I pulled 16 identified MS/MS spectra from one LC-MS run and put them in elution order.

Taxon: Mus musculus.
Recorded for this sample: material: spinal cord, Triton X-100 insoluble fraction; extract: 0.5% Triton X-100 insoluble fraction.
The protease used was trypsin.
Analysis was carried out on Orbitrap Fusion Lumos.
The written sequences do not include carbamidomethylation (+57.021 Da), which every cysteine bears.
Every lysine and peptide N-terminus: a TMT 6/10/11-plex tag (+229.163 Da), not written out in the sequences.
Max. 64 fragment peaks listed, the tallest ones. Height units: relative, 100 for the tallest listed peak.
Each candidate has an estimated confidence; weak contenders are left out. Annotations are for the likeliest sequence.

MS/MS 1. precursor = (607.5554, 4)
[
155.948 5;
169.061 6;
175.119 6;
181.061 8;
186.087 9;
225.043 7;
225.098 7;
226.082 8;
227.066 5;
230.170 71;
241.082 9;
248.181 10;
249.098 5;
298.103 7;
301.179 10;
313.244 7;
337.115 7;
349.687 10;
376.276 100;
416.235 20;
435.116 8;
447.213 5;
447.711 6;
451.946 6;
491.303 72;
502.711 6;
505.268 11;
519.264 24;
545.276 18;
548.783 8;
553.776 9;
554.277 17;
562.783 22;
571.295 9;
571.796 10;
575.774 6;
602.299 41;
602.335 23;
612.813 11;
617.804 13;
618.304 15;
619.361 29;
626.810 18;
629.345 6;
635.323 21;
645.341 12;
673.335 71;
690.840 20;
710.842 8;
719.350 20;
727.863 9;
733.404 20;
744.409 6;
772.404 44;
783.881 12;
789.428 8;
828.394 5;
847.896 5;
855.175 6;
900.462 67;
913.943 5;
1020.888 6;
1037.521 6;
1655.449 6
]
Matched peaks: internal QG (186.087); internal HS (225.098); intact tag (230.170); y3-18^2 (301.179); y1 (376.276); b2 (416.235); y2 (491.303); b8^2 (519.264); b3 (545.276); b9-18^2 (553.776); b9^2 (562.783); b4 (602.299); y3-17 (602.335); b10-18^2 (617.804); b10-18^2 isotope (618.304); y3 (619.361); b10^2 (626.810); a5 (645.341); b5 (673.335); b11^2 (690.840); b12-17^2 (710.842); b12^2 (719.350); y4 (733.404); a6 (744.409); b6 (772.404); y12^2 (828.394); b14^2 (847.896); b7 (900.462); b8 (1037.521)
Best hit: GEEGAVQHSQQGQENQDK
Probability correct: 0.99
PTMs: only the fixed ones; Matched intensity: 74%; Protein match: AHNAK nucleoprotein 2 (Ahnak2, A0A7N9VR94); Protein positions: 195-212

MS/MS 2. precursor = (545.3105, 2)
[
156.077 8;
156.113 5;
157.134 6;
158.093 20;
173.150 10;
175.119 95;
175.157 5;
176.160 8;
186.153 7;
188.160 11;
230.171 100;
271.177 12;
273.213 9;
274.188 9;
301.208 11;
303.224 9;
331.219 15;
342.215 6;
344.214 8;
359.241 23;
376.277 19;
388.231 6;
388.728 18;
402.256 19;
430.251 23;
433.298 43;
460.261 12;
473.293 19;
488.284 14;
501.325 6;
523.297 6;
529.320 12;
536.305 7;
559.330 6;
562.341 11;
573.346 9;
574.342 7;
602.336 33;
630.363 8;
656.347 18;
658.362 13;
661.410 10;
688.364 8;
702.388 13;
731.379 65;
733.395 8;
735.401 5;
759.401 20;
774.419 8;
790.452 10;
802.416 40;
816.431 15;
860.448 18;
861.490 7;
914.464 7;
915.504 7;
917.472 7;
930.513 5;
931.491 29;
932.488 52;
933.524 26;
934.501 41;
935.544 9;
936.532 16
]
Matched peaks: y1-17 (158.093); y1 (175.119); intact tag (230.171); y2-17 (271.177); a1 (303.224); b1 (331.219); y3-17 (342.215); y3 (359.241); b2 (402.256); b3 (473.293); y4 (488.284); precursor-18^2 (536.305); a4 (574.342); b4 (602.336); y6 (688.364); b5 (731.379); y7 (759.401); a6 (774.419); b6 (802.416); b7 (915.504)
Best hit: TAAEEALR
Probability correct: 0.99
PTMs: only the fixed ones; Matched intensity: 47%; Protein match: Laminin subunit gamma-1 (Lamc1, P02468); Protein positions: 1380-1387

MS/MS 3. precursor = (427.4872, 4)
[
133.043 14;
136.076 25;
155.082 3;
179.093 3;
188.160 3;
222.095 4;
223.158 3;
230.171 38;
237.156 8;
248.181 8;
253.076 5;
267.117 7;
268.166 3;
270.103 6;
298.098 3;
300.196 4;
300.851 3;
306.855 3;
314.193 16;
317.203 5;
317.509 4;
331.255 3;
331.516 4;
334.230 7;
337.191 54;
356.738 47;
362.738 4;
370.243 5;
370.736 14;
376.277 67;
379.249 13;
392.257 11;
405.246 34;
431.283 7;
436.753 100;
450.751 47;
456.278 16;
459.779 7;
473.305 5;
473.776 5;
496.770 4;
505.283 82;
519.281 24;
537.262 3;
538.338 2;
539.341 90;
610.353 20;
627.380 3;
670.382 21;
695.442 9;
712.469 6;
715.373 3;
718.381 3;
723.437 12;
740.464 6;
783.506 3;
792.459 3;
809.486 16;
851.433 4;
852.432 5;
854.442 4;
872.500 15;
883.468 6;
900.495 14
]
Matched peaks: immonium C(cam) (133.043); immonium Y (136.076); internal PG (155.082); intact tag (230.171); b2^2 (237.156); internal PGL (268.166); internal CH-28 (270.103); internal CH (298.098); b4^2 (314.193); b1 (317.203); b5^2 (370.736); y1 (376.277); b6^2 (450.751); b2-17 (456.278); b2 (473.305); b7^2 (519.281); y2 (539.341); b4-17 (610.353); b4 (627.380); y3 (670.382); a5 (712.469); b5-17 (723.437); b5 (740.464); a6 (872.500); b6-17 (883.468); b6 (900.495)
Best hit: SRPGLCHMYK
Probability correct: 0.99
PTMs: only the fixed ones; Matched intensity: 50%; Protein match: Isoform 4 of Myelin basic protein (Mbp, P04370-4); Protein positions: 74-83

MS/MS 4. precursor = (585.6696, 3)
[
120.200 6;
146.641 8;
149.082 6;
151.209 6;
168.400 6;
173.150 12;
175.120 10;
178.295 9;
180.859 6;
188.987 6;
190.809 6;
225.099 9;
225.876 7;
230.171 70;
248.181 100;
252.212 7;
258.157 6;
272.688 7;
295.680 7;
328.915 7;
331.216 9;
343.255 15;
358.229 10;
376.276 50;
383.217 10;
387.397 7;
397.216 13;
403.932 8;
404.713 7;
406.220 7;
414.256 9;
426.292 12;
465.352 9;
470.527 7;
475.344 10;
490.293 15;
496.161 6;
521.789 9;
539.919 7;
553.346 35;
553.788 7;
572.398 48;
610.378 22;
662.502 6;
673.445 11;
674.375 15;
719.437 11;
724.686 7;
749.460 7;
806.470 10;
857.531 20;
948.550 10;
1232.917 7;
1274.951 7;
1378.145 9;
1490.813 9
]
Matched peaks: intact tag (230.171); b1 (343.255); y1 (376.276); b5-18^2 (397.216); b5^2 (406.220); b2-64 (426.292); y2 (475.344); b2 (490.293); y3 (572.398); b4-64 (610.378); y4 (673.445); b4 (674.375); y6 (857.531)
Best hit: LM[+15.9949]PSHSPSTPVK
Probability correct: 0.99
PTMs: oxidation on M2; Matched intensity: 40%; Protein match: Uncharacterized protein (2310061I04Rik, Q3UM69); Protein positions: 302-313

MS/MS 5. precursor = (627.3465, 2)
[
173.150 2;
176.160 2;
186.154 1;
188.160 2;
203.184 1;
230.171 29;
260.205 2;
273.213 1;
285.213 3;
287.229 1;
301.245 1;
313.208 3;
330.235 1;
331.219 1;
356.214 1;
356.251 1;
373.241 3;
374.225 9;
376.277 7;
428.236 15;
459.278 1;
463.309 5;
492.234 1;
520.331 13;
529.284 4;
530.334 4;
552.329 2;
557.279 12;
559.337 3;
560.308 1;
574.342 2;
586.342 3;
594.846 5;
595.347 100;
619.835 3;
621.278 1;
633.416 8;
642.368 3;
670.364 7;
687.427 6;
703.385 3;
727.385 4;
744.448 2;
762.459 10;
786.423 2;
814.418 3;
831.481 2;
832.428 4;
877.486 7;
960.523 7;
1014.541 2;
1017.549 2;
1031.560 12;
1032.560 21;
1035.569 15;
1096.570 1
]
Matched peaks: intact tag (230.171); y1 (376.277); b2-64 (428.236); y2 (463.309); b2 (492.234); y3 (520.331); b3-64 (557.279); precursor-64^2 (595.347); b3 (621.278); y4 (633.416); b4-64 (670.364); b5-64 (727.385); y5-18 (744.448); y5 (762.459); b6-64 (814.418); y6 (877.486)
Best hit: M[+15.9949]DELGSK
Probability correct: 0.90
PTMs: oxidation on M1; Matched intensity: 61%; Protein match: Claudin-11 (Cldn11, Q60771); Protein positions: 44-50

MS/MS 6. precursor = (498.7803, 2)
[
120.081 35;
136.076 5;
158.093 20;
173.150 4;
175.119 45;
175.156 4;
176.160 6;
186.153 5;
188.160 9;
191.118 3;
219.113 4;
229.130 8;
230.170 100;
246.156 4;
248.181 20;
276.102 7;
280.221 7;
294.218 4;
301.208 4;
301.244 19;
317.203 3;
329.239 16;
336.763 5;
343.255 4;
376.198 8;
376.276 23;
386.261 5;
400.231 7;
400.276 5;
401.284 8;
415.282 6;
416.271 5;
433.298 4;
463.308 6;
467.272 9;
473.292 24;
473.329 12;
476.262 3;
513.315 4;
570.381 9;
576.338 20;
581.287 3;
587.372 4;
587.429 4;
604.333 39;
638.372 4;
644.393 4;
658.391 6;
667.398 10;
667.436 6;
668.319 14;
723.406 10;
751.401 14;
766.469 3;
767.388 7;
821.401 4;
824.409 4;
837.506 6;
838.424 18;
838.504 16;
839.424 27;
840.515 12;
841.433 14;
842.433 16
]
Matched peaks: immonium F (120.081); y1-17 (158.093); y1 (175.119); y2-17 (229.130); intact tag (230.170); y2 (246.156); internal SGM (276.102); a1 (301.244); b1 (329.239); y3-17 (376.198); b2 (416.271); b3 (473.292); a4 (576.338); y5 (581.287); b4 (604.333); y6 (668.319); a5 (723.406); b5 (751.401)
Best hit: VSGMFAR
Probability correct: 0.99
PTMs: only the fixed ones; Matched intensity: 53%; Protein match: Vesicular inhibitory amino acid transporter (Slc32a1, O35633); Protein positions: 24-30

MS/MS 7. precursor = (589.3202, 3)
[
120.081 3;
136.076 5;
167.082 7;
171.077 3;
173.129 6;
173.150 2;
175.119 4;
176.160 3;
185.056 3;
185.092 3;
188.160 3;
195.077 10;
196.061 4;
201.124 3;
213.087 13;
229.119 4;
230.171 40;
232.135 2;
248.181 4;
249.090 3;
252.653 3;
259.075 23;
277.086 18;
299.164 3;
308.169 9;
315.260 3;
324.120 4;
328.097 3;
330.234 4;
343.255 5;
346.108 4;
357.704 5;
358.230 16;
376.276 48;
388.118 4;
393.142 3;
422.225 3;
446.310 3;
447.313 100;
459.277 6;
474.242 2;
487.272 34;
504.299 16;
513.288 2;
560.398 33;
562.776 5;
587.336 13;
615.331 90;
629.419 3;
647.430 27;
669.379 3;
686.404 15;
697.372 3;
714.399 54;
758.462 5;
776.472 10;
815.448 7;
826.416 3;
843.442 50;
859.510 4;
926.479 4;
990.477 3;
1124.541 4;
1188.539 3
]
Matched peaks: internal SL-28 (173.129); internal SL (201.124); internal VE (229.119); intact tag (230.171); internal EM[+15.9949]-28 (249.090); internal EM[+15.9949]-18 (259.075); internal EM[+15.9949] (277.086); a1 (330.234); b1 (358.230); y1 (376.276); y2 (447.313); a2 (459.277); b2 (487.272); y3 (560.398); a3 (587.336); b3 (615.331); y4-18 (629.419); y4 (647.430); a4 (686.404); b4-17 (697.372); b4 (714.399); y5-18 (758.462); y5 (776.472); a5 (815.448); b5-17 (826.416); b5 (843.442); y6-64 (859.510); b6-64 (926.479); b6 (990.477); b8-18 (1188.539)
Best hit: QEQVEM[+15.9949]ESLAK
Probability correct: 0.99
PTMs: oxidation on M6; Matched intensity: 81%; Protein match: MICOS complex subunit Mic60 (Immt, Q8CAQ8); Protein positions: 211-221

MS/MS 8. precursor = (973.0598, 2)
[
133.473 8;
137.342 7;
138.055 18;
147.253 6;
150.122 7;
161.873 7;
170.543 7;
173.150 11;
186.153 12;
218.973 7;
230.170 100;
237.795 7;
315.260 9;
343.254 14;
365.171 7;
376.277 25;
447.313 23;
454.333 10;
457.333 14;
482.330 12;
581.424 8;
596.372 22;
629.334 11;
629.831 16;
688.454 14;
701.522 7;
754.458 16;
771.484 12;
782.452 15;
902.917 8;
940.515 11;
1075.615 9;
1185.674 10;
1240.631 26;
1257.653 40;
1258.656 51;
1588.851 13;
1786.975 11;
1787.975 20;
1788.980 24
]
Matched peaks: intact tag (230.170); a1 (315.260); b1 (343.254); y1 (376.277); y2 (447.313); b2-17 (482.330); b3-17 (596.372); b9^2 (629.334); y4 (688.454); b4-17 (782.452); b6-17 (940.515); b9-17 (1240.631); b9 (1257.653); b9 isotope (1258.656)
Best hit: LRNWASGQDLQAK
Probability correct: 0.90
PTMs: only the fixed ones; Matched intensity: 57%; Protein match: NADH dehydrogenase [ubiquinone] 1 alpha subcomplex subunit 7 (Ndufa7, Q9Z1P6); Protein positions: 11-23

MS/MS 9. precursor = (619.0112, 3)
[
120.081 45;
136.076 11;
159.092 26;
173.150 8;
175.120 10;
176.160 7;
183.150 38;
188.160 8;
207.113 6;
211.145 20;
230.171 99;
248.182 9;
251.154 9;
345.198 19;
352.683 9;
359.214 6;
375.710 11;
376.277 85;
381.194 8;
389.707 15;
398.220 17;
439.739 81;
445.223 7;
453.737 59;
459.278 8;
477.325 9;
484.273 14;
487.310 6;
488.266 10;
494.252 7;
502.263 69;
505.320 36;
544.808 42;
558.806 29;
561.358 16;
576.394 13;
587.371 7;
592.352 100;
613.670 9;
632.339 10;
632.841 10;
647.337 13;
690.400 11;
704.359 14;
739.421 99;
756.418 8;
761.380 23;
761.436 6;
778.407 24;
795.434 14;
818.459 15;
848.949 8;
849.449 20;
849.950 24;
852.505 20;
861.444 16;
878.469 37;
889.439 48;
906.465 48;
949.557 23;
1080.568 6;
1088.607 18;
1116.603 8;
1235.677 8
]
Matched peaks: immonium F (120.081); immonium Y (136.076); internal PL-28 (183.150); internal PL (211.145); intact tag (230.171); b2^2 (251.154); b1 (345.198); b4-17^2 (352.683); y1 (376.277); b5-17^2 (381.194); b5^2 (389.707); b6-17^2 (445.223); b6^2 (453.737); b2-17 (484.273); y2-18 (487.310); b7^2 (502.263); y2 (505.320); b8^2 (558.806); y3 (592.352); b9^2 (632.339); b9^2 isotope (632.841); b3-17 (647.337); b4-17 (704.359); y4 (739.421); b5-17 (761.380); b5 (778.407); y5 (852.505); a6 (878.469); b6-17 (889.439); b6 (906.465); y6 (949.557); a8 (1088.607); b8 (1116.603)
Best hit: DRYGGQPLFSEK
Probability correct: 0.99
PTMs: only the fixed ones; Matched intensity: 71%; Protein match: Heterogeneous nuclear ribonucleoprotein U-like protein 2 (Hnrnpul2, Q00PI9); Protein positions: 260-271

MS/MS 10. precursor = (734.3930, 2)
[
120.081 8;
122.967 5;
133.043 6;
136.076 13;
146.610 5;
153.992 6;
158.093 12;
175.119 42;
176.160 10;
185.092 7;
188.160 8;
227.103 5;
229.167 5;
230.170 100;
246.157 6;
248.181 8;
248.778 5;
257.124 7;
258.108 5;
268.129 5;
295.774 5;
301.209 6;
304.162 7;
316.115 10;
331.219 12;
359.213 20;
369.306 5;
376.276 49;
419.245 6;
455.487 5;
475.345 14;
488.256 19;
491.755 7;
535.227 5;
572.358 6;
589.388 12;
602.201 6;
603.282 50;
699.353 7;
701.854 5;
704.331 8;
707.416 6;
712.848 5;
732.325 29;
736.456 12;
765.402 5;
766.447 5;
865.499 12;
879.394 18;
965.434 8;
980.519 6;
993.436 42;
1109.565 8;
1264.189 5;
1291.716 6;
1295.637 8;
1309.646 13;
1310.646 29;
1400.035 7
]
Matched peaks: immonium F (120.081); intact tag (230.170); a1 (331.219); b1 (359.213); y1 (376.276); y2 (475.345); b2 (488.256); y3-17 (572.358); y3 (589.388); b3 (603.282); a4 (704.331); b4 (732.325); y4 (736.456); y5 (865.499); b5 (879.394); y6 (980.519); b6 (993.436); y7 (1109.565)
Best hit: EEDEFNVK
Probability correct: 0.99
PTMs: only the fixed ones; Matched intensity: 56%

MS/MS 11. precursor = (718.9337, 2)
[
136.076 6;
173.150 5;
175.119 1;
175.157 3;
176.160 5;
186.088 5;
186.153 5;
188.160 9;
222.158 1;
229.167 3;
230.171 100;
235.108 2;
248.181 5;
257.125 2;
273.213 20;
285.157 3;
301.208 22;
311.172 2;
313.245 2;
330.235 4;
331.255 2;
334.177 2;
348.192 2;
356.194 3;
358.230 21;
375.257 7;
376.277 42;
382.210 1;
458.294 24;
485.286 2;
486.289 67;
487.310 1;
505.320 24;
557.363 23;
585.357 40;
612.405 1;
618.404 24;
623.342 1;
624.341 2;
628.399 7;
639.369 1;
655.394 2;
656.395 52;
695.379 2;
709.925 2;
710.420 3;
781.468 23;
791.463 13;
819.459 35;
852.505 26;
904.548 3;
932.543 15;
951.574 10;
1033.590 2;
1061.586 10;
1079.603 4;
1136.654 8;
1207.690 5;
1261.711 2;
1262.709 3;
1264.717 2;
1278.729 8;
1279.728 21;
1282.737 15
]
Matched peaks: immonium Y (136.076); internal GQ (186.088); intact tag (230.171); internal AY (235.108); a1 (273.213); internal GQV (285.157); b1 (301.208); a2 (330.235); internal VAY (334.177); internal AYL (348.192); internal GQVA (356.194); b2 (358.230); y1 (376.277); a3 (458.294); b3 (486.289); y2-18 (487.310); y2 (505.320); a4 (557.363); b4 (585.357); y3 (618.404); a5 (628.399); b5-17 (639.369); b5 (656.395); precursor-18^2 (709.925); precursor-17^2 (710.420); y4 (781.468); a6 (791.463); b6 (819.459); y5 (852.505); a7 (904.548); b7 (932.543); y6 (951.574); a8 (1033.590); b8 (1061.586); y8 (1136.654)
Best hit: AGQVAYLEK
Probability correct: 0.99
PTMs: only the fixed ones; Matched intensity: 84%

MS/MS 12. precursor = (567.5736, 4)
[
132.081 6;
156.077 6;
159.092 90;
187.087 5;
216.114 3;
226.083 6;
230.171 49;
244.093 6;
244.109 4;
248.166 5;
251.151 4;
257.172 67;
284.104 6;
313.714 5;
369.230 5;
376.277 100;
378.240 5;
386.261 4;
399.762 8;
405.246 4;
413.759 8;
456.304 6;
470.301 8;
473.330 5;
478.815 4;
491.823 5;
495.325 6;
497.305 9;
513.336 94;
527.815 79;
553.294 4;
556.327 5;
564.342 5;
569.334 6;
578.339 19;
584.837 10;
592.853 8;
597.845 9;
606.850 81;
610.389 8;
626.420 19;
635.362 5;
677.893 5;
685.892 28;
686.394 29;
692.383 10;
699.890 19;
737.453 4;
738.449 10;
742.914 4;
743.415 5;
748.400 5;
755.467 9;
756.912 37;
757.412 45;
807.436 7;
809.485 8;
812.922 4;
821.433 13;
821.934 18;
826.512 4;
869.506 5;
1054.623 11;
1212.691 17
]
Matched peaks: immonium W (159.092); internal GW-28 (216.114); internal NE-18 (226.083); intact tag (230.171); internal NE (244.093); internal GW (244.109); internal LH (251.151); y2^2 (257.172); y3^2 (313.714); y1 (376.277); b4^2 (378.240); b5-17^2 (405.246); b5^2 (413.759); b6^2 (470.301); y2-18 (495.325); b2-17 (497.305); y2 (513.336); b7^2 (527.815); b8-18^2 (569.334); b8^2 (578.339); b9-18^2 (597.845); b9^2 (606.850); b3-17 (610.389); y3 (626.420); b10^2 (699.890); y4-18 (737.453); b4-17 (738.449); b11-17^2 (748.400); b11^2 (756.912); b11^2 isotope (757.412); b5-17 (809.485); b12-17^2 (812.922); b12^2 (821.433); b12^2 isotope (821.934); b5 (826.512); y5 (869.506); b7 (1054.623); b9 (1212.691)
Best hit: QRLQALDTGWNELHK
Probability correct: 0.99
PTMs: only the fixed ones; Matched intensity: 82%; Protein match: Spectrin beta chain, non-erythrocytic 1 (Sptbn1, Q62261); Protein positions: 1142-1156

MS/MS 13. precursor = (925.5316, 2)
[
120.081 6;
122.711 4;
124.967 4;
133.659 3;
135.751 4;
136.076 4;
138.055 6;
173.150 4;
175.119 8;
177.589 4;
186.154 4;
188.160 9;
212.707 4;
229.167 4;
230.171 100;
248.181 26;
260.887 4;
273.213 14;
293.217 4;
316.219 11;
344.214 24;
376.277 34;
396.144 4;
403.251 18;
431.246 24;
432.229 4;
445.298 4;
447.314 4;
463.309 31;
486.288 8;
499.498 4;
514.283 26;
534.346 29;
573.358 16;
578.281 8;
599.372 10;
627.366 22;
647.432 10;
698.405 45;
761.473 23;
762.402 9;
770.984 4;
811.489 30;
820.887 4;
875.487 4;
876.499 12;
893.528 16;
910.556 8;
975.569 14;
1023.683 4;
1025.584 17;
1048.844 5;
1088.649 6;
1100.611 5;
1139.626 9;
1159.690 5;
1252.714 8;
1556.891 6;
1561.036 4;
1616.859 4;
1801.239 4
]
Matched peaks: intact tag (230.171); a1 (316.219); b1 (344.214); y1 (376.277); a2 (403.251); b2 (431.246); y2-18 (445.298); y2 (463.309); b3-64 (514.283); y3 (534.346); b3 (578.281); b4-64 (627.366); y4 (647.432); b5-64 (698.405); y5 (761.473); b5 (762.402); b6-64 (811.489); b6 (875.487); y6 (876.499); precursor-64^2 (893.528); b7-64 (910.556); y7 (975.569); b8-64 (1025.584); y8 (1088.649); b9-64 (1139.626); y9 (1159.690); b10-64 (1252.714)
Best hit: NSM[+15.9949]IALVDNLASK
Probability correct: 0.99
PTMs: oxidation on M3; Matched intensity: 73%; Protein match: Unconventional myosin-Id (Myo1d, Q5SYD0); Protein positions: 570-582

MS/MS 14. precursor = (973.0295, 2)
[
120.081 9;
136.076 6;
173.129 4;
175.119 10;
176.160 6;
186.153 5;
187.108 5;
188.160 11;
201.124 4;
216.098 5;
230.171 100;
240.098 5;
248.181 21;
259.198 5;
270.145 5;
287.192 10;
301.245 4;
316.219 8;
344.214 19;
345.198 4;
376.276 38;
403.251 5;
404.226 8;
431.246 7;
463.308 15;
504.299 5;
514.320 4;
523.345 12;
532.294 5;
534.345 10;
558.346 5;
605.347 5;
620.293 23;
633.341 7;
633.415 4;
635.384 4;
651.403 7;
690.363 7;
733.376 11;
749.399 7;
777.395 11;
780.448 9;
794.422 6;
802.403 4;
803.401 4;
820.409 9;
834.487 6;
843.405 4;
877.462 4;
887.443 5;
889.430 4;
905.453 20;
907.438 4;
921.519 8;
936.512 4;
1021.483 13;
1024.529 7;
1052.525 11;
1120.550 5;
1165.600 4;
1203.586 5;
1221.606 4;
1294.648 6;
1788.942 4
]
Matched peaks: immonium F (120.081); intact tag (230.171); a1 (259.198); b1 (287.192); a2 (316.219); b2 (344.214); y1 (376.276); a3 (403.251); b3 (431.246); a4 (504.299); y2 (523.345); b4 (532.294); a5 (605.347); b5 (633.341); y3 (651.403); b6 (690.363); y11-17^2 (749.399); b7 (777.395); y4 (780.448); a8 (877.462); b8-18 (887.443); b8 (905.453); a9 (1024.529); b9 (1052.525); b10 (1165.600); b11 (1294.648)
Best hit: GGSTTGSQFLEQFK
Probability correct: 0.99
PTMs: only the fixed ones; Matched intensity: 56%

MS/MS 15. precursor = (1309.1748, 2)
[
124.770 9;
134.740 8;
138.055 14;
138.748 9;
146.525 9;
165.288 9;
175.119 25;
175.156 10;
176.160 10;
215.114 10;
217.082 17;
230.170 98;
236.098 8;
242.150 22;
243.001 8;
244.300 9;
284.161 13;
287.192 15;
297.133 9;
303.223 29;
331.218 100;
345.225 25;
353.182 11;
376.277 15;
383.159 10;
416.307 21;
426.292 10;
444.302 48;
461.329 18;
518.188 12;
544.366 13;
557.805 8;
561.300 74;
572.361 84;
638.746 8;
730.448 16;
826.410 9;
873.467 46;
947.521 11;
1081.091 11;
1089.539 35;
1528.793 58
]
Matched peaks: y1 (175.119); y2-17 (215.114); internal DT (217.082); intact tag (230.170); internal LQ (242.150); internal PSV (284.161); a1 (303.223); b1 (331.218); y3 (345.225); a2 (416.307); b2-18 (426.292); b2 (444.302); internal WDTD (518.188); a3 (544.366); y5 (561.300); b3 (572.361); b5 (873.467); b7 (1089.539); y14 (1528.793)
Best hit: TLQWDTDPSVLQLQSDSELGR
Probability correct: 0.90
PTMs: only the fixed ones; Matched intensity: 75%; Protein match: Cytoplasmic dynein 1 intermediate chain 1 (Dync1i1, O88485); Protein positions: 106-126

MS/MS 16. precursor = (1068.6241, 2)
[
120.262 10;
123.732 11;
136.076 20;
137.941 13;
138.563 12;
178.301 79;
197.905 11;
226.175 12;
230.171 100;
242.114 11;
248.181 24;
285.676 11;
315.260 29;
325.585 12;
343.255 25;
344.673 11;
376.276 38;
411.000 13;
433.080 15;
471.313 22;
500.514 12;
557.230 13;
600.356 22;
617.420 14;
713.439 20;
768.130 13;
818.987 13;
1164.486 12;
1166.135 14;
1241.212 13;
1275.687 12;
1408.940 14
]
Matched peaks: immonium Y (136.076); intact tag (230.171); a1 (315.260); b1 (343.255); y1 (376.276); b2 (471.313); b3 (600.356); y3 (617.420); b4 (713.439)
Best hit: LQELQTVYDTVLQK
Probability correct: 0.90
PTMs: only the fixed ones; Matched intensity: 44%; Protein match: Nesprin-1 (Syne1, Q6ZWR6); Protein positions: 4534-4547